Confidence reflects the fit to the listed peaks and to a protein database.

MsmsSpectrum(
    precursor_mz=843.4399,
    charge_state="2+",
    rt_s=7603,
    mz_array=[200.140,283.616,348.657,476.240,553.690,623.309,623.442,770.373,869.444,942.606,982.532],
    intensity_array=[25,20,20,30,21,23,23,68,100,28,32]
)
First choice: [+229.1629]-MDFFVLPVFNID (0.90)
PTMs: a TMT 6/10/11-plex tag on the N-terminus
Bond coverage: 5 of 11
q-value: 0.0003
Protein's organism: Danio rerio
Termini: one end was not made by the enzyme
Order not fixed by the main ion series: M1-D2, P7-D12
Peak annotations: 476.24 [b2+]; 623.31 [b3+]; 770.37 [b4+]; 869.44 [b5+]; 982.53 [b6+]

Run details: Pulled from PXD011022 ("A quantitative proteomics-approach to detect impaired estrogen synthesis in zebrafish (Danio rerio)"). The material is from Danio rerio. Experimental condition: material: liver; time: 21 days exposure. Peptides were produced with trypsin as the protease. MS/MS acquired on Q Exactive.